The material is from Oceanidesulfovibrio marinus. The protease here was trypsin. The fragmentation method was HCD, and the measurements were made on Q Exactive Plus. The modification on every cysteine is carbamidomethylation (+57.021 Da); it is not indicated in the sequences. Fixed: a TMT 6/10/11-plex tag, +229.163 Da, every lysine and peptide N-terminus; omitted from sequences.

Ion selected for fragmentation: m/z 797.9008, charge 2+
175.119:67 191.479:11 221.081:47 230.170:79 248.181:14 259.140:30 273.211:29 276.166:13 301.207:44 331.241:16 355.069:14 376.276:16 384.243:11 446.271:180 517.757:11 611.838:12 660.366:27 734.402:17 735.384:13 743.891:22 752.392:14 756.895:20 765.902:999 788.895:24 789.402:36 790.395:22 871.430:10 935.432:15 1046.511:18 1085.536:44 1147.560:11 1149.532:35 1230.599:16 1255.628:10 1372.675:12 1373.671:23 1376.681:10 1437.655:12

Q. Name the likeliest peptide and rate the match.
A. AM[Oxidation]TQEEVDAVTR (confidence 0.99)

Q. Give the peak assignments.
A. 175.119: y1; 230.170: intact tag; 259.140: y2-NH3; 273.211: a1; 276.166: y2; 301.207: b1; 384.243: b2-CH4SO; 446.271: y4; 660.366: y6; 765.902: parent-CH4SO(2+); 788.895: parent-H2O(2+); 789.402: y7; 871.430: b6-CH4SO; 935.432: b6; 1046.511: y9; 1085.536: b8-CH4SO; 1147.560: y10; 1149.532: b8; 1230.599: y11-CH4SO; 1255.628: b10-CH4SO

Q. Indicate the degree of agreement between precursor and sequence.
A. That is an error of 0.0 ppm, since the calculated m/z is 797.9008.